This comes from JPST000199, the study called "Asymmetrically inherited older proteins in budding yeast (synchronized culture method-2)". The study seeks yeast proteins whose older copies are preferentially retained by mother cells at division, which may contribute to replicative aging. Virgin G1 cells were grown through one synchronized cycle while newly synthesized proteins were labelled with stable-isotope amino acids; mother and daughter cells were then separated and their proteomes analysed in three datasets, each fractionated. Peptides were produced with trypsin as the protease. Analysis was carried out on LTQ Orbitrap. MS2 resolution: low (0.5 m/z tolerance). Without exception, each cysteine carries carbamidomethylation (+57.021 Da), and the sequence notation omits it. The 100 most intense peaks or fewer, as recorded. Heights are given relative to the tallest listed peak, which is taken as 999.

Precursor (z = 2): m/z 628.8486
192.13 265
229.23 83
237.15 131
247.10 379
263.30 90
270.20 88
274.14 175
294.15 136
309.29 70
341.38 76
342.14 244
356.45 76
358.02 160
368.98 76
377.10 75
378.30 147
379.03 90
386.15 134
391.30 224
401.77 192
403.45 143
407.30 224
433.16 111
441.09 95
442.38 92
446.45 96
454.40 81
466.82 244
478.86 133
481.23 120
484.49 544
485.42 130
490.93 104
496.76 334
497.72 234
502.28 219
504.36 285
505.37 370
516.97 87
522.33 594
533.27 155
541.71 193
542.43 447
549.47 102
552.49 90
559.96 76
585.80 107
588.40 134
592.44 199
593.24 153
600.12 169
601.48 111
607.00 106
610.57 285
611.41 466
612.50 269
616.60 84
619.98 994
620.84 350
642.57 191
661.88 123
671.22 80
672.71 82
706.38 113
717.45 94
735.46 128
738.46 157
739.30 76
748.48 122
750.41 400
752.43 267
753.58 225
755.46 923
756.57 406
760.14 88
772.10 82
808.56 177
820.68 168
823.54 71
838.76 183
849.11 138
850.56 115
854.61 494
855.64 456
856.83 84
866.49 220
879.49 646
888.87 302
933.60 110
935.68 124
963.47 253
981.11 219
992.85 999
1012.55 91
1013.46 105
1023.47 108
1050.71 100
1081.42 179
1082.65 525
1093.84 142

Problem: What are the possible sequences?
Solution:
1) YTIEDIDILR(+6)	0.99

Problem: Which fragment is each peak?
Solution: y2+ 294.15; y3+ 407.30; y4+ 522.33; y6+ 750.41; y7+ 879.49; y8++ 496.76; b3+ 378.30; b8+ 963.47; y4-H2O+ 504.36; y5-H2O++ 309.29; b2-H2O+ 247.10; a2+ 237.15; precursor-H2O++ 619.98

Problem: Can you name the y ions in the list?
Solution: y2, y3, y4, y6, y7 and y8.

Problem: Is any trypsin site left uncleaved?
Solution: No.

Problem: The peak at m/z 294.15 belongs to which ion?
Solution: Peak m/z 294.15 -> y2+: the last 2 residues (LR), charge 1+.